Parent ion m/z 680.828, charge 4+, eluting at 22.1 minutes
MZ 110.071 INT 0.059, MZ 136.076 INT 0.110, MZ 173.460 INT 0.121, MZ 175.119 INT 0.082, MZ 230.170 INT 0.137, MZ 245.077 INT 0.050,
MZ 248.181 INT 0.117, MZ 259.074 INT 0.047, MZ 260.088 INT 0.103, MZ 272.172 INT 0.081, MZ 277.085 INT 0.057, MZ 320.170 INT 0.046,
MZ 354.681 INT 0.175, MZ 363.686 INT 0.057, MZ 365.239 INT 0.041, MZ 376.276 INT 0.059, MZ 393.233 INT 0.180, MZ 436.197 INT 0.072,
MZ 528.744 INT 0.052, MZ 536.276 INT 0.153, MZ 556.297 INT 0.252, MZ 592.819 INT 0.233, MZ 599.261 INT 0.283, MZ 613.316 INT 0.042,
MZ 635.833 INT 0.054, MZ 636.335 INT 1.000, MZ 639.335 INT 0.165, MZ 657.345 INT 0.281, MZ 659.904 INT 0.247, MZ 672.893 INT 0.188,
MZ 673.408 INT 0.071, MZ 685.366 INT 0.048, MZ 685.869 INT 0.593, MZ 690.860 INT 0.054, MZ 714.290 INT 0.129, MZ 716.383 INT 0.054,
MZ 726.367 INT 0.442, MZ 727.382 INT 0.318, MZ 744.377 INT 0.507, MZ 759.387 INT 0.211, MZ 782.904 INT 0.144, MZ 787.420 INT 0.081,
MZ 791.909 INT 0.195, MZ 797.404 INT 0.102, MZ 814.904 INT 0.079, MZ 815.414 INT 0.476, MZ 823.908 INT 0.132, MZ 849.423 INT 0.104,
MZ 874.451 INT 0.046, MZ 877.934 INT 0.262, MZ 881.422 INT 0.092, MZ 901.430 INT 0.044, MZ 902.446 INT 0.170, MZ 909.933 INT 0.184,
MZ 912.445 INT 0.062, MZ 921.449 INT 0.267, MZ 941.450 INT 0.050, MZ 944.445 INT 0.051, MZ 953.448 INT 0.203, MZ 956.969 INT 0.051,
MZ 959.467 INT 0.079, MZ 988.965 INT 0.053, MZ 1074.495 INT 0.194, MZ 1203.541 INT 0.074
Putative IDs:
1. [TMT6plex]-YYTSASGDEM[Oxidation]VSLK[TMT6plex]DYC[Carbamidomethyl]TR: very high
PTMs: a TMT 6/10/11-plex tag on the N-terminus, oxidation on M10, a TMT 6/10/11-plex tag on K14 and carbamidomethylation on C17; Formula: C111[13C]8H184N26[15N]2O40S2; Monoisotopic mass: 2719.2875 Da; Share of listed intensity explained: 81%; Protein: Heat shock protein HSP 90-alpha (HSP90AA1, P07900); Residues: 465-483; Measured neutral mass: 2719.283 Da; Residues the ladder does not order: C17-T18
Fragment assignments: {"136.08": "immonium Y", "175.12": "y1", "230.17": "intact tag", "245.08": "internal-DE", "259.07": "internal-EM[Oxidation]-H2O", "260.09": "internal-SGD", "277.09": "internal-EM[Oxidation]", "365.24": "a1", "393.23": "b1", "436.20": "y3", "536.28": "y6 2+", "556.30": "b2", "592.82": "y7 2+", "599.26": "y4", "636.34": "y8 2+", "639.34": "b3-H2O", "657.35": "b3", "673.41": "internal-SLK[TMT6plex]D", "685.87": "y9 2+", "714.29": "y5", "716.38": "a4", "726.37": "b4-H2O", "744.38": "b4", "759.39": "y10 2+", "787.42": "a5", "791.91": "y11-CH4SO 2+", "797.40": "b5-H2O", "814.90": "y11-H2O 2+", "815.41": "b5", "823.91": "y11 2+", "849.42": "y12-CH4SO 2+", "874.45": "a6", "877.93": "y13-CH4SO 2+", "881.42": "y12 2+", "902.45": "b6", "909.93": "y13 2+", "921.45": "y14-CH4SO 2+", "941.45": "b7-H2O", "944.45": "y14-H2O 2+", "953.45": "y14 2+", "956.97": "y15-CH4SO 2+", "959.47": "b7", "988.97": "y15 2+", "1074.50": "b8", "1203.54": "b9"}

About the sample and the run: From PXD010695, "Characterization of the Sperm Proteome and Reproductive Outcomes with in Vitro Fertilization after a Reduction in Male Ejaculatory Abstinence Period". Organism of origin: Homo sapiens. Sample conditions: material: sperm from semen; clinical group: normal. Proteolytic enzyme: trypsin. How were the spectra acquired? On Orbitrap Fusion, using HCD.